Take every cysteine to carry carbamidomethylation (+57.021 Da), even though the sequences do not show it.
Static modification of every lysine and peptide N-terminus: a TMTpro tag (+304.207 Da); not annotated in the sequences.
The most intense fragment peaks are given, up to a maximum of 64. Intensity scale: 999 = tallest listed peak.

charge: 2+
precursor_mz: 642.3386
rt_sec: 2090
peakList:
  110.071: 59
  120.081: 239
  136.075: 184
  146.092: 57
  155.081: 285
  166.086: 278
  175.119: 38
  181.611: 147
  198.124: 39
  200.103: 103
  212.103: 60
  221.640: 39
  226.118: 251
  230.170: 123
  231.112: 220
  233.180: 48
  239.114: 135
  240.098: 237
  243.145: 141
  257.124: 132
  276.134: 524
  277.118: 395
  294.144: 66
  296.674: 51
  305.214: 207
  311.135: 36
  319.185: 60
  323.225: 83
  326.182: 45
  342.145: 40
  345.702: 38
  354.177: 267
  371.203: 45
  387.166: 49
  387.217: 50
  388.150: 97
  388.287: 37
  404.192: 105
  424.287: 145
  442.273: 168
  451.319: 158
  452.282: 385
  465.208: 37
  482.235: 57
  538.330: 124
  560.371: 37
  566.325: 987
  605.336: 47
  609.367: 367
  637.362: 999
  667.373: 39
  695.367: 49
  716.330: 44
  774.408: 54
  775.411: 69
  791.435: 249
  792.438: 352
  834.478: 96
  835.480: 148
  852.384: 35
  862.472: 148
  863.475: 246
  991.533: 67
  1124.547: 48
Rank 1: FNAPGAQQF 99%
Formula: C53[13C]7H87N13[15N]2O16 | Theoretical neutral mass: 1282.6631 Da | Precursor error: -0.3 ppm | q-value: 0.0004 | Neutral mass: 1282.663 Da | Termini: one end was not made by the enzyme
Labelled peaks: 120.081 = imm. F, 155.081 = int PG, 166.086 = y1, 200.103 = int AQ, 226.118 = int APG, 257.124 = int QQ, 276.134 = y2-H2O, 277.118 = y2-NH3, 294.144 = y2, 305.214 = cleaved tag, 354.177 = int PGAQ, 404.192 = y3-H2O, 424.287 = a1, 452.282 = b1, 482.235 = int PGAQQ, 538.330 = a2, 566.325 = b2, 609.367 = a3, 637.362 = b3, 774.408 = b5-NH3, 791.435 = b5, 834.478 = a6, 862.472 = b6

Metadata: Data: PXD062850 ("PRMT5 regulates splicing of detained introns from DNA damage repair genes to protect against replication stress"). The sample analysed here came from Homo sapiens. Sample details: material: Merkel cell carcinoma cells. Protease for the digest: trypsin. Spectra were recorded on Orbitrap Eclipse using HCD fragmentation.